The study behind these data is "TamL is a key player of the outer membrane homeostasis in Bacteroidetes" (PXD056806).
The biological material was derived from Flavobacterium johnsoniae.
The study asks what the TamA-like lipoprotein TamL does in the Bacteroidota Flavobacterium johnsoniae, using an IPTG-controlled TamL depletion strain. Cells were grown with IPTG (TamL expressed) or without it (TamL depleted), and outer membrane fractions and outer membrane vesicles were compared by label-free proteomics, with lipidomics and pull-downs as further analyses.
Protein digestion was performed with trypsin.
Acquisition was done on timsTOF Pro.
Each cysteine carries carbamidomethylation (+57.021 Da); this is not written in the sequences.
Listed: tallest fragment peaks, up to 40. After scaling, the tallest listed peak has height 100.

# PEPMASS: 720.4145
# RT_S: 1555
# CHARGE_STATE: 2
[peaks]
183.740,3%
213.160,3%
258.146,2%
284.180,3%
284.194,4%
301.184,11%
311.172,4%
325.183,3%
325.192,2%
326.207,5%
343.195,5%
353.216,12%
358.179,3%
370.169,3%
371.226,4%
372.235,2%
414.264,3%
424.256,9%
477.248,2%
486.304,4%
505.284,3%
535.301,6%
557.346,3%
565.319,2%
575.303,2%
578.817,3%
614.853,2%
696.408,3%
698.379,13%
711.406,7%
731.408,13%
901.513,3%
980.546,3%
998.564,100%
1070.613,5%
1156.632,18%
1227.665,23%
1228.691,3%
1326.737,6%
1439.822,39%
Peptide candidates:
- IVASAPGLSSAGKPGK (prob. 99%)
Mods: none; Chemical formula: C63H110N18O20; Mass error: +0.0 ppm; Share of listed intensity explained: 79%; Bonds covered: 10 of 15; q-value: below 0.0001
Assigned peaks: y3 (301.184), y5 (486.304), y6 (557.346), y8 (731.408), y10 (901.513), y11 (998.564), y12(2+) (535.301), y13 (1156.632), y13(2+) (578.817), y14 (1227.665), y15 (1326.737), b2 (213.160), b3 (284.194), b4 (371.226), y11-H2O (980.546), b4-H2O (353.216), b5-H2O (424.256), precursor-H2O(2+) (711.406), precursor (1439.822), internal VAS (258.146)